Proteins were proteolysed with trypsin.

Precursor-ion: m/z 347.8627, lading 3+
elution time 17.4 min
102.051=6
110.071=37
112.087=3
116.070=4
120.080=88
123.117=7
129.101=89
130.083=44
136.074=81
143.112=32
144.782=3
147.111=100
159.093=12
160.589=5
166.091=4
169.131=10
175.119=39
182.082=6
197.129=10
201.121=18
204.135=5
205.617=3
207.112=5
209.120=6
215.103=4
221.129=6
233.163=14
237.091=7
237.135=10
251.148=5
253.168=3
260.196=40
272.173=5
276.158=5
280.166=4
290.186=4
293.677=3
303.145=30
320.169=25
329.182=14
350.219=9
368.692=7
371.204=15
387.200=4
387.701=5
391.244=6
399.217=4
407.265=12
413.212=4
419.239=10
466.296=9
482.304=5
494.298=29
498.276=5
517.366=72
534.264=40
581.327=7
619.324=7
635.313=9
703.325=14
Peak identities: imm. R-NH3 112.087 | imm. F 120.080 | y1-H2O 129.101 | imm. Y 136.074 | y1 147.111 | b2²⁺ 160.589 | y3²⁺ 204.135 | int. VD 215.103 | y2 260.196 | b2-NH3 303.145 | b2 320.169 | int. RVD 371.204 | a3 391.244 | y3 407.265 | b3 419.239 | b4 534.264 | b5 635.313
Assignment: YRVDTFIK
Conf.: 99%
Formula: C49H76N12O13
Theoretical neutral mass: 1040.5655 Da
Mass error: +0.8 ppm